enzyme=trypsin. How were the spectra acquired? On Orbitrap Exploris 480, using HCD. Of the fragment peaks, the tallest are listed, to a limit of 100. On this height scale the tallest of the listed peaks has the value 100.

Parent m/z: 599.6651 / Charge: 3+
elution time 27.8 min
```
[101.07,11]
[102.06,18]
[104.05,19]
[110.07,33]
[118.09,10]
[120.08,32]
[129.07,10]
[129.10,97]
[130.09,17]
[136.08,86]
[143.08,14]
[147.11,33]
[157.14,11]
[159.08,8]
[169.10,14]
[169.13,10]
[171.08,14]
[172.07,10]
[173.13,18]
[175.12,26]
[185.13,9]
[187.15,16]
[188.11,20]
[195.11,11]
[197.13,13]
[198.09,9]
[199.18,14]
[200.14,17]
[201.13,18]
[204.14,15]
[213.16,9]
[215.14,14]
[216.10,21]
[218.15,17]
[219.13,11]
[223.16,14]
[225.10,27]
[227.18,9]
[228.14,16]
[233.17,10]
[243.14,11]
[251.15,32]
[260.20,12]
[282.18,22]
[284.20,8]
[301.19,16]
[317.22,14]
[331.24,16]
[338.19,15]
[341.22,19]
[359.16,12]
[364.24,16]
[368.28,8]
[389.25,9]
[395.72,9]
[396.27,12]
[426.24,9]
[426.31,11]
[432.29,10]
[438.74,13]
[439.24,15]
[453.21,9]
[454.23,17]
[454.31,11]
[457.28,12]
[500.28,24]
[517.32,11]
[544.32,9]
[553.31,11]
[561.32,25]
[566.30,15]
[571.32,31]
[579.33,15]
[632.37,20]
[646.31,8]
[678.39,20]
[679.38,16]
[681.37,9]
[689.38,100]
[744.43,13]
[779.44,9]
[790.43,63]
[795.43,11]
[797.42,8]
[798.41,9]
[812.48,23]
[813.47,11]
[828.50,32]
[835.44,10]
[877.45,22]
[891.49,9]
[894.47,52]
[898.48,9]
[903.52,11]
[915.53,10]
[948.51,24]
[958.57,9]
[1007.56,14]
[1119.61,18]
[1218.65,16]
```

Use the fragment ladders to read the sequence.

The precursor, m/z 599.6651 with charge state 3+, has neutral mass 1795.973 Da.

y ions, from the C-terminus, starting at water plus a proton (19.018):
y1 147.11: +128.09 = K
y2 218.15: +71.04 = A
y3 331.24: +113.09 = L/I
y4 432.29: +101.05 = T
y5 561.32: +129.03 = E
y6 632.37: +71.05 = A
y7 689.38: +57.01 = G
y8 790.43: +101.05 = T
y9 903.52: +113.09 = L/I
y11 1119.61: +216.09 = a gap that could be C + L/I, or D + T, or E + S
Last y ion to MH+: 677.37 = a gap (residues unknown)

The b series is read from the N-terminus and starts from a proton (1.007):
b2 216.10: +215.09 = a gap that could be N + T, or Q + S
b ion 579.33: +363.23 = a gap (residues unknown)
b ion 678.39: +99.06 = V
b ion 779.44: +101.05 = T
b ion 894.47: +115.03 = D
b ion 1007.56: +113.09 = L/I

Combined: [gap 215.09][gap 363.23]VTDLTGAETLAK. These steps give only the mass of each gap. Mass does not tell L from I, so L stands for either.

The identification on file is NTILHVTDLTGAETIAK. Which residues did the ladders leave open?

- NT: calculated 215.091, observed 215.09
- ILH: calculated 363.227, observed 363.23
Whole peptide: calculated 1795.968 Da, measured 1795.973.

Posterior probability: 99%
Marked peaks: 102.06 [imm E]; 110.07 [imm H]; 129.10 [y_1-H2O]; 130.09 [y_1-NH3]; 147.11 [y_1]; 188.11 [a_2]; 198.09 [b_2-H2O]; 200.14 [y_2-H2O]; 201.13 [y_2-NH3]; 216.10 [b_2]; 218.15 [y_2]; 301.19 [a_3]; 331.24 [y_3]; 338.19 [int HVT]; 359.16 [int TGAE]; 364.24 [int ILH]; 395.72 [y_8++]; 432.29 [y_4]; 438.74 [b_8-H2O++]; 453.21 [int HVTD]; 561.32 [y_5]; 579.33 [b_5]; 632.37 [y_6]; 678.39 [b_6]; 689.38 [y_7]; 779.44 [b_7]; 790.43 [y_8]; 877.45 [b_8-NH3]; 894.47 [b_8]; 903.52 [y_9]; 1007.56 [b_9]; 1119.61 [y_11]; 1218.65 [y_12]